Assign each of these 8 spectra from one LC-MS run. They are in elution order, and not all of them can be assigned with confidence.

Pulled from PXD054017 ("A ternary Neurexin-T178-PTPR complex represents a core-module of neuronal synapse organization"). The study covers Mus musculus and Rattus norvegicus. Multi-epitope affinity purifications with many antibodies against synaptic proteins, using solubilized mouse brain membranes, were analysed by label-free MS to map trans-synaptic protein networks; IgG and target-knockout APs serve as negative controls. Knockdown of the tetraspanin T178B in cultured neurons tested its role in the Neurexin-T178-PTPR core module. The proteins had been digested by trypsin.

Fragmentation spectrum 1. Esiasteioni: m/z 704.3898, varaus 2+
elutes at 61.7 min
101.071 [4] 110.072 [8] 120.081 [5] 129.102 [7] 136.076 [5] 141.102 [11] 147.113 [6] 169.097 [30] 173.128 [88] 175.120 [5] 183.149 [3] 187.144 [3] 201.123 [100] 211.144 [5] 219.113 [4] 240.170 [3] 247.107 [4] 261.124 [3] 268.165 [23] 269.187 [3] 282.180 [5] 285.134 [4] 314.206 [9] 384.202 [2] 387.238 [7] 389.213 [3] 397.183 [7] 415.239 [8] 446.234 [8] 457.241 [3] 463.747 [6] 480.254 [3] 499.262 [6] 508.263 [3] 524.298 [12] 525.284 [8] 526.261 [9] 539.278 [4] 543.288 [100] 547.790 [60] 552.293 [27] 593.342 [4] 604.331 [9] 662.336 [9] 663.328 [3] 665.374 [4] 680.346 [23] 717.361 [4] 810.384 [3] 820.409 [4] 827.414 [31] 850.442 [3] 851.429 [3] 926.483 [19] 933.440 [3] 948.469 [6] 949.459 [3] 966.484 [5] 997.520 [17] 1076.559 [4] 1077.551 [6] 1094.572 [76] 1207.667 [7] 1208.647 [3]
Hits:
1) SILPAVFHPGNQK	near certain
Modified residues: none; Calculated mass: 1406.7670 Da; Cleavages seen: 10 of 12; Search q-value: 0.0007; Order taken from the database: S1-I2, N11-Q12
Ion assignments: 101.071 is imm Q; 110.072 is imm H; 120.081 is imm F; 129.102 is y1-H2O; 141.102 is internal PA-CO; 147.113 is y1; 169.097 is internal PA; 173.128 is a2; 183.149 is internal LP-CO; 201.123 is b2; 211.144 is internal LP; 268.165 is internal PAV; 282.180 is internal LPA; 285.134 is internal FH; 314.206 is b3; 384.202 is internal VFH; 389.213 is y3; 397.183 is internal PGNQ; 446.234 is y4; 463.747 is y8 2+; 499.262 is y9 2+; 526.261 is y5-NH3; 539.278 is y10-NH3 2+; 543.288 is y5; 547.790 is y10 2+; 552.293 is internal PAVFH; 604.331 is y11 2+; 680.346 is y6; 810.384 is y7-NH3; 827.414 is y7; 926.483 is y8; 997.520 is y9; 1077.551 is y10-NH3; 1094.572 is y10

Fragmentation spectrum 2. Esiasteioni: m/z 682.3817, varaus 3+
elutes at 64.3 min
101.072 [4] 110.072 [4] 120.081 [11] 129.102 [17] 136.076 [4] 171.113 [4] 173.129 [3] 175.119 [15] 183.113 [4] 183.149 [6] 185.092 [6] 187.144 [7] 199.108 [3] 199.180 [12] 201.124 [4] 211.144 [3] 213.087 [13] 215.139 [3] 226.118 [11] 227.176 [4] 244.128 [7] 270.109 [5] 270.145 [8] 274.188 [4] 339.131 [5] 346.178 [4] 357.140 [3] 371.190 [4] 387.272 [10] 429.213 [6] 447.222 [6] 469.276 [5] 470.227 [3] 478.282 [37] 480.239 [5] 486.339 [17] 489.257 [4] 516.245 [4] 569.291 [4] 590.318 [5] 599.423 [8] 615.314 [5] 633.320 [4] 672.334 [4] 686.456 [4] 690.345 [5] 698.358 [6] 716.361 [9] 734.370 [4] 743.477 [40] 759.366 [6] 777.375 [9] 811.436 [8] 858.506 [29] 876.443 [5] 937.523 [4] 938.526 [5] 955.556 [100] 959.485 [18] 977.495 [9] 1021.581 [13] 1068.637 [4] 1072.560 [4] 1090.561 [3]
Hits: unassigned

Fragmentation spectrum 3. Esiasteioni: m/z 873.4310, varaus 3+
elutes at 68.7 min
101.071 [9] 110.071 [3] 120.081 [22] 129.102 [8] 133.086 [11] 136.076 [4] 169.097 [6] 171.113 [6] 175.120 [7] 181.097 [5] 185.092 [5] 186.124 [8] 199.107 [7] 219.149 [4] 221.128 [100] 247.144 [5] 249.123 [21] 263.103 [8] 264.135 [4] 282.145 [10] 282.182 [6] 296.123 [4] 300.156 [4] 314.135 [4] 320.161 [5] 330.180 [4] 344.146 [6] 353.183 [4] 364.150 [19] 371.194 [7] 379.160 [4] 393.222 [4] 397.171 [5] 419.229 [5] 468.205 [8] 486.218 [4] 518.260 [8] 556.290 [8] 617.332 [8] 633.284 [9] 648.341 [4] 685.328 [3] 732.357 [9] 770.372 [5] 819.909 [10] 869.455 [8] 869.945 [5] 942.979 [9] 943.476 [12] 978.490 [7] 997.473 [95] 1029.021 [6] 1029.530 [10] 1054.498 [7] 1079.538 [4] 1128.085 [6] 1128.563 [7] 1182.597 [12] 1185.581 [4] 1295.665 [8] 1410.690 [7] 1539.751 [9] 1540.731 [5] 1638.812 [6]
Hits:
1) TFDPTTAFVVEDLK[Carbamidomethyl]PNTEYAFR	likely
Ion assignments: 120.081 is imm F; 136.076 is imm Y; 171.113 is internal PT-CO; 175.120 is y1; 181.097 is internal PT-H2O; 199.107 is internal PT; 219.149 is internal FV-CO; 221.128 is a2; 247.144 is internal FV; 249.123 is b2; 263.103 is internal FD; 282.145 is internal PTT-H2O; 296.123 is internal DPT-H2O; 300.156 is internal PTT; 314.135 is internal DPT; 320.161 is internal TAF; 344.146 is internal VED; 364.150 is b3; 371.194 is internal PTTA; 393.222 is y3; 419.229 is internal TAFV; 518.260 is internal PTTAF; 556.290 is y4; 617.332 is internal PTTAFV; 648.341 is y10 2+; 685.328 is y5; 770.372 is y12 2+; 819.909 is y13 2+; 869.455 is y14 2+; 942.979 is y15 2+; 943.476 is y15 2+ M+1; 978.490 is y16 2+; 997.473 is y8; 1029.021 is y17 2+; 1029.530 is y17 2+ M+1; 1079.538 is b10; 1128.085 is y19 2+; 1182.597 is y9; 1185.581 is y20 2+; 1295.665 is y10; 1410.690 is y11; 1539.751 is y12; 1638.812 is y13

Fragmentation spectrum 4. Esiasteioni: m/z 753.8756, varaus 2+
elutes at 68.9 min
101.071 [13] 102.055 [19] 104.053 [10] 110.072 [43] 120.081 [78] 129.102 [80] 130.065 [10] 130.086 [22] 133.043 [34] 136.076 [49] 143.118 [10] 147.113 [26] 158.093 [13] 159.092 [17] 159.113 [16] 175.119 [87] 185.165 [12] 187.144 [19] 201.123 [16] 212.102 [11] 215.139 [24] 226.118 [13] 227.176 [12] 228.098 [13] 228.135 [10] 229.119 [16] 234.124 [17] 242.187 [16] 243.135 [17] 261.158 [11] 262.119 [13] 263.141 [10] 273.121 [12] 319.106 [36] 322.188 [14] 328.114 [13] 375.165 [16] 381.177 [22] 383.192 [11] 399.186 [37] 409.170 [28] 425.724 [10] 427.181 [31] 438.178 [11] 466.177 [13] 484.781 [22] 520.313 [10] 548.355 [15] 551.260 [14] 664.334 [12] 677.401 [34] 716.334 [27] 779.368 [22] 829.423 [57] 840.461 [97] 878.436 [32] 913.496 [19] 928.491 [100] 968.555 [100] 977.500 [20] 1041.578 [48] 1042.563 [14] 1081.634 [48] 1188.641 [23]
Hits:
1) TGC[Carbamidomethyl]FIVID[Dehydrated]AMLER	toss-up
2) TGC[Carbamidomethyl]FIVIDAMLE[Dehydrated]R	long shot
Ion assignments for the first candidate: 102.055 is imm E; 104.053 is imm M; 120.081 is imm F; 133.043 is imm C(cam); 158.093 is y1-NH3; 175.119 is y1; 319.106 is b3; 438.178 is a4; 466.177 is b4; 716.334 is y6; 829.423 is y7; 928.491 is y8; 1041.578 is y9; 1188.641 is y10

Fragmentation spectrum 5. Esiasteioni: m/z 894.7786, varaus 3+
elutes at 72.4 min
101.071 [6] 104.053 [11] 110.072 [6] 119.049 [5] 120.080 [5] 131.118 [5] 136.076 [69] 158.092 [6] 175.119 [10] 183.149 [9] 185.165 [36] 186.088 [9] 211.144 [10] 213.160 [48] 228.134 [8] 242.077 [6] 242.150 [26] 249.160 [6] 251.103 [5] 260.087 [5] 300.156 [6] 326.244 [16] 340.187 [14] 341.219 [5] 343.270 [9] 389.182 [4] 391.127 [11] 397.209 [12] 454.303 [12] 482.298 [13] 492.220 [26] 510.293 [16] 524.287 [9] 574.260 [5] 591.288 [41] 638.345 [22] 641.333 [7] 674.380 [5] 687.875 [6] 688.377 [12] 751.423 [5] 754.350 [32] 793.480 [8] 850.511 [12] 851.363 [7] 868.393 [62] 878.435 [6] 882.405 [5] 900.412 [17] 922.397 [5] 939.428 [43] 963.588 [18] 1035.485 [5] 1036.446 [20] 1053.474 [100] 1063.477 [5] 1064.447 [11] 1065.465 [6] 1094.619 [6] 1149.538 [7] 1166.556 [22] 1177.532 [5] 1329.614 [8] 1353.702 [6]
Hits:
1) VILQPLEGIMGSDYINANYVD[Dehydrated]GYR	very likely
Modified residues: dehydration on D21; Calculated mass: 2681.3159 Da; Cleavages seen: 15 of 23; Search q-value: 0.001; Order taken from the database: V1-I2, P5-E7, G8-I9, G11-D13, D21-Y23
Ion assignments: 101.071 is imm Q; 104.053 is imm M; 136.076 is imm Y; 158.092 is y1-NH3; 175.119 is y1; 183.149 is internal PL-CO; 185.165 is a2; 186.088 is internal NA; 211.144 is internal PL; 213.160 is b2; 228.134 is internal IN; 242.077 is internal GSD-H2O; 242.150 is internal LQ; 260.087 is internal GSD; 300.156 is internal LEG; 326.244 is b3; 340.187 is internal PLE; 389.182 is internal IMGS; 391.127 is internal MGSD; 397.209 is internal PLEG; 454.303 is b4; 492.220 is y4; 510.293 is internal PLEGI; 574.260 is y5-NH3; 591.288 is y5; 641.333 is internal PLEGIM; 754.350 is y6; 793.480 is b7; 851.363 is y7-NH3; 868.393 is y7; 922.397 is y8-NH3; 939.428 is y8; 963.588 is b9; 1036.446 is y9-NH3; 1053.474 is y9; 1094.619 is b10; 1149.538 is y10-NH3; 1166.556 is y10; 1329.614 is y11; 1353.702 is b13

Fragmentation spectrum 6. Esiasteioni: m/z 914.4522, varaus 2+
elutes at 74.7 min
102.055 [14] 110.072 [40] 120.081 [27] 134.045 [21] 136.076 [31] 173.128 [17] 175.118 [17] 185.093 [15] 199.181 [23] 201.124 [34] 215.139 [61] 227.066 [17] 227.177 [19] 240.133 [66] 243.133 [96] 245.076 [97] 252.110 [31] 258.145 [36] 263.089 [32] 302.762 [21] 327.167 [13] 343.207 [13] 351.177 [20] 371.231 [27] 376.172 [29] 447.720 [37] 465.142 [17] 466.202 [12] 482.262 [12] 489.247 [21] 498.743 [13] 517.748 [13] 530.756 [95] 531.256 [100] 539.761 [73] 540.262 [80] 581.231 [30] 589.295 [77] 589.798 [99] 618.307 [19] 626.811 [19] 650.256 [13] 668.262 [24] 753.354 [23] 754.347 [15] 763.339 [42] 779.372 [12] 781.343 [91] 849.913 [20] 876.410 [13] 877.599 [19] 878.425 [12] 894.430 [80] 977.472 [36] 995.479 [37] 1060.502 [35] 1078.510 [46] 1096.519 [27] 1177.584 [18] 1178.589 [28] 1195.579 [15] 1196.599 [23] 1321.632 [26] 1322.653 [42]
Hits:
1) HNVDDSLLTTVGSLLED	near certain
Modified residues: none; Calculated mass: 1826.8898 Da; Cleavages seen: 15 of 16; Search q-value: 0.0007; Order taken from the database: H1-N2
Ion assignments: 102.055 is imm E; 110.072 is imm H; 134.045 is y1; 173.128 is internal SL-CO; 199.181 is internal LL-CO; 201.124 is internal SL; 215.139 is internal LT; 227.177 is internal LL; 240.133 is internal TVG-H2O; 243.133 is internal LE; 245.076 is y2-H2O; 252.110 is b2; 258.145 is internal TVG; 263.089 is y2; 351.177 is b3; 371.231 is internal GSLL; 376.172 is y3; 447.720 is b8 2+; 466.202 is b4; 489.247 is y4; 539.761 is b10-H2O 2+; 540.262 is b10-NH3 2+; 581.231 is b5; 589.295 is b11-H2O 2+; 589.798 is b11-NH3 2+; 618.307 is b12-NH3 2+; 626.811 is b12 2+; 650.256 is b6-H2O; 668.262 is b6; 753.354 is a7; 763.339 is b7-H2O; 781.343 is b7; 876.410 is b8-H2O; 894.430 is b8; 977.472 is b9-H2O; 995.479 is b9; 1078.510 is b10-H2O; 1096.519 is b10; 1177.584 is b11-H2O; 1178.589 is b11-NH3; 1195.579 is b11; 1321.632 is b13-H2O

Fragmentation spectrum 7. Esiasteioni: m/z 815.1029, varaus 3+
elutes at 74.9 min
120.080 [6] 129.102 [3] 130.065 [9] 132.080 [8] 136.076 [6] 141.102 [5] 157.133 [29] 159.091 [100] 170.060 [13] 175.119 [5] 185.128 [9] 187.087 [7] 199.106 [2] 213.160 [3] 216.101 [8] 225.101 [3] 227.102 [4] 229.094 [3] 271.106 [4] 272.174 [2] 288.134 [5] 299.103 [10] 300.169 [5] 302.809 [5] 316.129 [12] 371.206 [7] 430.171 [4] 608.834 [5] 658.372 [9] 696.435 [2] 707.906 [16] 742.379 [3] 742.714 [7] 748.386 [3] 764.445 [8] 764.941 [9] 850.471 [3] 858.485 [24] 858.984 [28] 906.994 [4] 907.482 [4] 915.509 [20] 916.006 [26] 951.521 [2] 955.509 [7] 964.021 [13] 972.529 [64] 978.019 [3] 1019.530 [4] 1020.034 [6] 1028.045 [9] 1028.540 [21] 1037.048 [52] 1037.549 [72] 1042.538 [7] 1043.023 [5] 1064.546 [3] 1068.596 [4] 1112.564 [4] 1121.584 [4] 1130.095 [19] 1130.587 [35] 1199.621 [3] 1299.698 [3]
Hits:
1) ALWENNSTIVVMLT[Dehydrated]KLREMGR	toss-up
2) ALWENNSTIVVMLTKLRE[Dehydrated]MGR	toss-up
Ion assignments for the first candidate: 157.133 is a2; 159.091 is imm W; 175.119 is y1; 185.128 is b2; 213.160 is internal IV; 229.094 is internal NN; 272.174 is internal LW-CO; 288.134 is internal WE-CO; 300.169 is internal LW; 316.129 is internal WE; 371.206 is b3; 430.171 is internal WEN; 608.834 is y10 2+; 658.372 is y11 2+; 707.906 is y12 2+; 764.445 is y13 2+; 764.941 is y13 2+ M+1; 858.485 is y15 2+; 858.984 is y15 2+ M+1; 906.994 is y16-NH3 2+; 915.509 is y16 2+; 916.006 is y16 2+ M+1; 955.509 is y8-NH3; 964.021 is y17-NH3 2+; 972.529 is y8; 1028.045 is y18-H2O 2+; 1028.540 is y18-NH3 2+; 1037.048 is y18 2+; 1037.549 is y18 2+ M+1; 1068.596 is y9-NH3; 1121.584 is y19-NH3 2+; 1130.095 is y19 2+; 1130.587 is y19 2+ M+1; 1199.621 is y10-NH3

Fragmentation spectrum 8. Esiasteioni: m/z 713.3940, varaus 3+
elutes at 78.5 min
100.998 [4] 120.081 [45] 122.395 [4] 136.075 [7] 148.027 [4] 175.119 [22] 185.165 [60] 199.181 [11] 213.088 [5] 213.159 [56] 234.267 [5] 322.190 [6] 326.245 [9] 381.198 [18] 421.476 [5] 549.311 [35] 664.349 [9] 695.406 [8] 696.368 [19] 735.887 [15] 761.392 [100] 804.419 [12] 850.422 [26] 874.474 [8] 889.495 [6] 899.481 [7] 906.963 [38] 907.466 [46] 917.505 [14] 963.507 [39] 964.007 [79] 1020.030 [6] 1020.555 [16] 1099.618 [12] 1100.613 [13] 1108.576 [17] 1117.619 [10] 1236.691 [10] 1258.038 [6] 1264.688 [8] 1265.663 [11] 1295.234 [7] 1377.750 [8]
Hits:
1) VLILNDNLISFLPDNIFR, carrying a sodium ion in place of a proton (+21.982 Da) at an undetermined site	very likely
Ion assignments: 120.081 is imm F; 175.119 is y1; 185.165 is a2; 213.088 is internal PD; 213.159 is b2; 322.190 is y2; 326.245 is b3; 381.198 is y6 2+; 549.311 is y4; 761.392 is y6; 804.419 is b7; 850.422 is y14 2+; 874.474 is y7; 906.963 is y15 2+; 907.466 is y15 2+ M+1; 917.505 is b8; 963.507 is y16 2+; 964.007 is y16 2+ M+1; 1099.618 is b10-H2O; 1100.613 is b10-H2O M+1; 1108.576 is y9; 1117.619 is b10; 1236.691 is a11; 1264.688 is b11